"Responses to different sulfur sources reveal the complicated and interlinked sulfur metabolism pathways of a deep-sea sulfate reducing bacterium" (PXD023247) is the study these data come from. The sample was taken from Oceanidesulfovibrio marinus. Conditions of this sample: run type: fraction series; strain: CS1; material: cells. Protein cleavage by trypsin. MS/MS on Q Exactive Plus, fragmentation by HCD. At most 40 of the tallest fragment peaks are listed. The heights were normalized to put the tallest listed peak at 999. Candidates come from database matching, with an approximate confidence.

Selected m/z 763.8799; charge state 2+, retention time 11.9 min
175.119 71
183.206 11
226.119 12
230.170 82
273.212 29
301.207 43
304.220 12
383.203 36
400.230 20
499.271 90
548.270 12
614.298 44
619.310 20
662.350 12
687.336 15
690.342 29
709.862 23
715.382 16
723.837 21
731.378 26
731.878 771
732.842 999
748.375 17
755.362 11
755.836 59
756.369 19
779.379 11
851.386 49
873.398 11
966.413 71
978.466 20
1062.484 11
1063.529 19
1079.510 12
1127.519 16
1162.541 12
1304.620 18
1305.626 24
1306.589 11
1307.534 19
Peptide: (tmt)-AM(ox)TTEYANPQR - high
Modified residues: a TMT 6/10/11-plex tag on the N-terminus and oxidation on M2
Intensity explained: 43%
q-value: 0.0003
Precursor neutral mass: 1525.745 Da
Annotated peaks: y1 175.119 | tag ion 230.170 | a1 273.212 | b1 301.207 | y3-17 383.203 | y3 400.230 | b5-64 715.382 | precursor-64(2+) 731.878 | y6 748.375 | precursor-17(2+) 755.362 | b5 779.379 | y8 978.466 | y9-17 1062.484 | b8-64 1063.529 | y9 1079.510 | b8 1127.519 | y10-64 1162.541